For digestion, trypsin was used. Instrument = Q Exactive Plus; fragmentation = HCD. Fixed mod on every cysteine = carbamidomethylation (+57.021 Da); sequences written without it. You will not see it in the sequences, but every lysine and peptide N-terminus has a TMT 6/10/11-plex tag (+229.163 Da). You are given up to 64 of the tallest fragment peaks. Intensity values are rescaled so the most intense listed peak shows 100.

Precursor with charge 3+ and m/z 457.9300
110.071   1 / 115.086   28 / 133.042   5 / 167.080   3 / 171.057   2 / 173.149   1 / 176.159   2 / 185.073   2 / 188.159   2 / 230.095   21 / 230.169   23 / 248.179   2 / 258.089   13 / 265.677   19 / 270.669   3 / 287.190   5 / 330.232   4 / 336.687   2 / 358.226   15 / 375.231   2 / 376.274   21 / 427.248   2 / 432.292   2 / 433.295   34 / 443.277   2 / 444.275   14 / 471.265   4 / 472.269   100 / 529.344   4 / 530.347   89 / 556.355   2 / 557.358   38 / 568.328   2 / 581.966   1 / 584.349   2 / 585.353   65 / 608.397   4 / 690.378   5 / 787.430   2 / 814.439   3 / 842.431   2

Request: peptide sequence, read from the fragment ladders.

Given a precursor m/z of 457.9300 and a charge of 3+, the neutral mass equals 1370.768 Da.

Start at 19.018 (water plus a proton) and follow the y series from the C-terminus:
y1 376.274: +357.256 = K(+229.16)
y2 433.295: +57.021 = G
y3 530.347: +97.052 = P
y4 690.378: +160.031 = C(+57.02)
y5 787.430: +97.052 = P
From the final y ion to the full peptide (MH+): 584.35 = an unread stretch

b-ion ladder, read starting at the N-terminus, from a single proton (1.007):
b1 287.190: +286.183 = G with the terminal +229.16
b2 358.226: +71.036 = A
b3 472.269: +114.043 = N
b4 585.353: +113.084 = L/I
b6 842.431: +257.078 = tentatively C(+57.02) + P, order unknown
Whole peptide (MH+, less water) minus the last b ion: 511.33 = an unread stretch

The match is the peptide GANLPCPGK. Its calculated mass is 1370.775 Da. Caveat: nothing in these steps tells L from I.

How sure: confident
Peak assignments:
y1 376.274
y2 433.295
y3 530.347
y3++ 265.677
y4 690.378
y5 787.430
b1 287.190
b2 358.226
b3 472.269
b4 585.353
b6 842.431
b4-NH3 568.328
a2 330.232
a3 444.275
a4 557.358
a6 814.439
int PC-CO 230.095
int PC 258.089
immonium C(cam) 133.042
whole tag 230.169